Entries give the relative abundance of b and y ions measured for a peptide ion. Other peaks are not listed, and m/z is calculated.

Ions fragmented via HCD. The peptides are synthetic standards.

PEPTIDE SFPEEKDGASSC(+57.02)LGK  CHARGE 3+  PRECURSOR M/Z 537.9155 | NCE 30
147.113 15 y1
159.113 13 y3^2+
204.134 9 y2
235.108 13 b2
317.218 2 y3
477.249 2 y4
511.750 2 y10^2+
564.281 6 y5
640.793 14 y12^2+
651.313 11 y6
689.319 100 y13^2+
722.350 2 y7
779.372 13 y8
894.399 10 y9
1022.494 4 y10
1151.536 5 y11

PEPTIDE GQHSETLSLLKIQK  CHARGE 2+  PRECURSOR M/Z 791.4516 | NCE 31
147.113 13 y1
186.087 9 b2
275.171 40 y2
323.146 50 b3
388.255 39 y3
410.178 18 b4
477.238 4 b9^2+
516.350 36 y4
539.221 18 b5
629.434 16 y5
640.269 15 b6
654.370 14 b12^2+
698.912 100 y12^2+
718.399 17 b13^2+
742.519 8 y6
753.353 18 b7
829.551 23 y7
840.385 12 b8
942.635 15 y8
953.469 21 b9
1043.682 22 y9
1066.553 37 b10
1172.725 20 y10
1194.648 8 b11
1259.757 46 y11
1307.732 13 b12
1396.816 8 y12

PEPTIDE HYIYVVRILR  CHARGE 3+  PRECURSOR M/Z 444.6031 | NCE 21
175.119 3 y1
288.203 1 y2
301.130 17 b2
401.287 1 y3
414.214 1 b3
459.798 7 y7^2+
466.261 1 b7^2+
516.340 60 y8^2+
577.277 3 b4
579.345 2 b9^2+
597.872 100 y9^2+
676.345 1 b5

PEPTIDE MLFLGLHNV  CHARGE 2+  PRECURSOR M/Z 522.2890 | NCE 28
118.086 1 y1
232.129 3 y2
245.132 66 b2
326.692 1 y6^2+
369.188 29 y3
392.200 30 b3
400.227 6 y7^2+
406.728 1 b7^2+
456.769 1 y8^2+
463.749 1 b8^2+
482.272 5 y4
505.284 2 b4
539.294 55 y5
562.306 1 b5
652.378 44 y6
675.390 1 b6
799.446 100 y7
812.449 1 b7
912.530 17 y8
926.492 1 b8

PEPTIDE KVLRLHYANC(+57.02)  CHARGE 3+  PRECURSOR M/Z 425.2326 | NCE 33
179.048 100 y1
228.171 4 b2
293.091 7 y2
341.255 1 b3
374.253 61 b6^2+
455.785 62 b7^2+
491.303 47 b8^2+
497.356 7 b4
548.325 27 b9^2+
610.440 5 b5
747.499 26 b6
910.562 1 b7

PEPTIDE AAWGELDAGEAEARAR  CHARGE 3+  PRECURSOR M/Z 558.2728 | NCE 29
143.081 4 b2
175.119 2 y1
237.151 1 y4^2+
301.672 1 y5^2+
329.161 2 b3
337.191 2 y6^2+
386.182 3 b4
401.712 1 y7^2+
430.223 7 y8^2+
465.741 21 y9^2+
473.294 1 y4
515.225 1 b5
523.255 18 y10^2+
579.797 23 y11^2+
602.337 1 y5
644.318 21 y12^2+
672.829 100 y13^2+
765.868 34 y14^2+
801.387 3 y15^2+
859.438 1 y8
930.475 1 y9

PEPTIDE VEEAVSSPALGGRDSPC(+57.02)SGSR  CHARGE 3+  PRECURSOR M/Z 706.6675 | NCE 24
175.119 1 y1
229.118 33 b2
358.161 14 b3
429.198 18 b4
528.266 9 b5
568.249 5 y11^2+
615.298 3 b6
624.791 2 y12^2+
660.310 1 y13^2+
708.836 28 y14^2+
750.320 2 y7
752.352 22 y15^2+
795.868 100 y16^2+
845.402 44 y17^2+
880.921 33 y18^2+
945.442 57 y19^2+
1009.963 6 y20^2+
1248.575 2 y12

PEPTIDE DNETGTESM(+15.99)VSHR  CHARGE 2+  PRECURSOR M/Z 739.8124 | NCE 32
175.119 32 y1
230.077 74 b2
312.178 25 y2
359.120 69 b3
399.210 49 y3
498.278 21 y4
510.232 19 y9^2+
560.756 53 y10^2+
625.278 20 y11^2+
682.299 18 y12^2+
732.346 56 y6
861.388 46 y7
962.436 30 y8
1019.457 100 y9
1120.505 52 y10

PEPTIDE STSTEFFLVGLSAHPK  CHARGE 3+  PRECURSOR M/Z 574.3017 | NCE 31
147.113 18 y1
189.087 28 b2
191.116 5 y3^2+
244.166 24 y2
326.692 2 y6^2+
355.203 7 y7^2+
381.224 7 y3
404.737 9 y8^2+
452.262 7 y4
534.814 2 y10^2+
539.294 31 y5
608.348 7 y11^2+
652.378 14 y6
672.869 4 y12^2+
709.399 100 y7
723.393 5 y13^2+
739.370 3 b14^2+
766.909 12 y14^2+
800.346 5 b7
808.468 42 y8
913.430 4 b8
921.552 16 y9
1068.620 8 y10
1215.688 3 y11

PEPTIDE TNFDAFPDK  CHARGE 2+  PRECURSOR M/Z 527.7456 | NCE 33
147.113 11 y1
216.098 29 b2
262.140 12 y2
359.193 100 y3
363.166 1 b3
478.193 1 b4
506.261 17 y4
549.230 1 b5
577.298 19 y5
692.325 20 y6
839.393 24 y7
953.436 3 y8

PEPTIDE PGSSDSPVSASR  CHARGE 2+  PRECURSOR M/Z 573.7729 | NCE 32
155.081 62 b2
175.119 31 y1
242.114 32 b3
262.151 12 y2
329.146 9 b4
420.220 24 y4
444.173 55 b5
616.341 85 y6
703.373 100 y7
727.326 9 b8
818.400 40 y8
905.432 34 y9
992.464 51 y10
1049.486 78 y11